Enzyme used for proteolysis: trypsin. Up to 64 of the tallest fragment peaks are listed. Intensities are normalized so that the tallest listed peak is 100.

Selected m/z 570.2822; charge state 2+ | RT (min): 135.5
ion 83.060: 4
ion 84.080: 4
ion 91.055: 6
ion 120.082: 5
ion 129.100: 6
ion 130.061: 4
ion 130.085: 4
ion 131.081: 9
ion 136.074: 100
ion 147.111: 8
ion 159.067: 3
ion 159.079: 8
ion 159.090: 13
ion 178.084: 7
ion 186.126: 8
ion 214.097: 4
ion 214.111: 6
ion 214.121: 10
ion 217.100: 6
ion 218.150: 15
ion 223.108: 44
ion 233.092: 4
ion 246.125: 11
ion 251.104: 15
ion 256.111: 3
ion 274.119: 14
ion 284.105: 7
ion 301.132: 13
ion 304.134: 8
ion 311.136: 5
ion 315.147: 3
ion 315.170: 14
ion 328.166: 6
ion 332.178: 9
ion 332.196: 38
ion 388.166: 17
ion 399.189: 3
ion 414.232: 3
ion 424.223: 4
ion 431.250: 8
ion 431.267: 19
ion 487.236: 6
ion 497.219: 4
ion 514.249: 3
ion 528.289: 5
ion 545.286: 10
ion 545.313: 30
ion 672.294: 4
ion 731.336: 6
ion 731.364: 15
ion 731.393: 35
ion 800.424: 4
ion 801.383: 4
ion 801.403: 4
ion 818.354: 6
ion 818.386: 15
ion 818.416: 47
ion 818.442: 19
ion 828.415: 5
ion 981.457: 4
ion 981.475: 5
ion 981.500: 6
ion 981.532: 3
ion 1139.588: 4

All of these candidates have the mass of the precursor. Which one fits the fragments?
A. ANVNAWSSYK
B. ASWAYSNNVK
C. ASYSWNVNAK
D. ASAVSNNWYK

C. Matches (b and y ions) = 2 for A, 3 for B, 9 for C and 3 for D.

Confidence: almost certain
Marked peaks:
147.11 → y1
218.15 → y2
332.20 → y3
431.27 → y4
545.31 → y5
731.39 → y6
818.42 → y7
981.48 → y8
159.08 → b2
129.10 → y1-H2O
130.09 → y1-NH3
315.17 → y3-NH3
414.23 → y4-NH3
528.29 → y5-NH3
800.42 → y7-H2O
801.38 → y7-NH3
304.13 → b3-H2O
131.08 → a2
186.13 → int. NV-CO
214.12 → int. NV
223.11 → int. SY-CO
233.09 → int. SY-H2O
246.13 → int. SW-CO
251.10 → int. SY
256.11 → int. SW-H2O
274.12 → int. SW
301.13 → int. WN
328.17 → int. NVN
388.17 → int. SWN
487.24 → int. SWNV
514.25 → int. WNVN
84.08 → immonium K-NH3
136.07 → immonium Y
159.09 → immonium W